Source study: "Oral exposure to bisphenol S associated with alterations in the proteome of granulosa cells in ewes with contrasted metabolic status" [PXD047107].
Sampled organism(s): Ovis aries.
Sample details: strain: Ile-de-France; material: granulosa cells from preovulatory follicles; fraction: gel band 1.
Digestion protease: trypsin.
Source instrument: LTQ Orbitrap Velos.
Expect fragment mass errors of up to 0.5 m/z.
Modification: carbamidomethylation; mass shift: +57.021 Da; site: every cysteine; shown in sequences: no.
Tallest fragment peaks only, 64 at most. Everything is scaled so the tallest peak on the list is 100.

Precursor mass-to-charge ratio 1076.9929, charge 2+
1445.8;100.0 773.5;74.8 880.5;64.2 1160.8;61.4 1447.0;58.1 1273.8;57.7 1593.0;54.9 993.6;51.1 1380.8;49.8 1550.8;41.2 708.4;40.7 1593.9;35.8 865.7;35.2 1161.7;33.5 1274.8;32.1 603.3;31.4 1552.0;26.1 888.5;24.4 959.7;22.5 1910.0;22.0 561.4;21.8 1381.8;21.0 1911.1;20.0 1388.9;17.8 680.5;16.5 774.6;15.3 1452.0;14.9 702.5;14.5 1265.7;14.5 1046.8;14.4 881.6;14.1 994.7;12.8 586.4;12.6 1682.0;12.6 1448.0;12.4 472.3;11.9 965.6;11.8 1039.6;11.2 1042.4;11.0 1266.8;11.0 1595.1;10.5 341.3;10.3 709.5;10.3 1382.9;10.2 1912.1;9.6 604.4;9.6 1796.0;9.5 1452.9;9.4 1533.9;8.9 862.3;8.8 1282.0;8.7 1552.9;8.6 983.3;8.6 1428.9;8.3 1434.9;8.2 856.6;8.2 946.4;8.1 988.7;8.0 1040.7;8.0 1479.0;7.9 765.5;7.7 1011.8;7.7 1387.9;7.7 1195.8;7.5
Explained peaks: 341.3 [y3-NH3+]; 472.3 [y4+]; 561.4 [b4+]; 586.4 [y5-NH3+]; 603.3 [y5+]; 604.4 [y5+ 13C]; 680.5 [a5+]; 702.5 [y6+]; 708.4 [b5+]; 709.5 [b5+ 13C]; 765.5 [b6+]; 773.5 [y7+]; 774.6 [y7+ 13C]; 856.6 [y16-H2O++]; 862.3 [b7-H2O+]; 865.7 [y16++]; 880.5 [b7+]; 881.6 [b7+ 13C]; 888.5 [y8+]; 959.7 [y9+]; 965.6 [a8+]; 993.6 [b8+]; 994.7 [b8+ 13C]; 1160.8 [y11+]; 1161.7 [y11+ 13C]; 1265.7 [b11+]; 1266.8 [b11+ 13C]; 1273.8 [y12+]; 1274.8 [y12+ 13C]; 1380.8 [b12+]; 1381.8 [b12+ 13C]; 1388.9 [y13+]; 1434.9 [b13-NH3+]; 1445.8 [y14+]; 1447.0 [y14+ 13C]; 1452.0 [b13+]; 1452.9 [b13+ 13C]; 1533.9 [b14-NH3+]; 1550.8 [b14+]; 1552.0 [b14+ 13C]; 1593.0 [y15+]; 1593.9 [y15+ 13C]; 1682.0 [b15+]; 1796.0 [b16+]; 1910.0 [b17+]; 1911.1 [b17+ 13C]
Proposed peptides:
#1 FFEHFGDLSNADAVMNNPK, secure, 99%
Elemental formula: C96H137N25O30S
Monoisotopic mass: 2151.9684 Da
Error: +1.3 ppm
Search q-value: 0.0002
Neutral mass: 2151.971 Da
Stretches of unproven order: F1-E3, S9-N10, P18-K19